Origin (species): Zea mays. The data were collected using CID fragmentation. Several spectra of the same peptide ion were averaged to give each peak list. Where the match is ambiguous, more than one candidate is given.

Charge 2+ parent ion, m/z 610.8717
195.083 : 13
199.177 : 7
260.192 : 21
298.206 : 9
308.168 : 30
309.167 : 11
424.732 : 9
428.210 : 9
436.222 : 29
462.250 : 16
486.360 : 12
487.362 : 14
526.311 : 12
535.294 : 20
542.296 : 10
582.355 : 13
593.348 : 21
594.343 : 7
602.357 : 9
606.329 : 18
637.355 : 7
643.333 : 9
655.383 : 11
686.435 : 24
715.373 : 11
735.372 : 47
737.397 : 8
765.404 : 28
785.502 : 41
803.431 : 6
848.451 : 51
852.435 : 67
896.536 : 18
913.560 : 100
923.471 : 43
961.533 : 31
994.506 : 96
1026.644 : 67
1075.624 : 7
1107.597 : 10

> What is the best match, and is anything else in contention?
GHIQVAELLLK
Estimated confidence: near certain, 99%

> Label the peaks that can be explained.
260.192 (y2), 486.360 (y4), 686.435 (y6), 785.502 (y7), 913.560 (y8), 1026.644 (y9), 582.355 (y10++), 195.083 (b2), 308.168 (b3), 436.222 (b4), 535.294 (b5), 606.329 (b6), 735.372 (b7), 848.451 (b8), 424.732 (b8++), 961.533 (b9), 896.536 (y8-NH3), 602.357 (parent-NH3++), 428.210 (int QVAE), 309.167 (b3 13C)

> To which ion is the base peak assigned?
The ion observed at m/z 913.560 is y8. It represents the last 8 residues (QVAELLLK), charge 1+.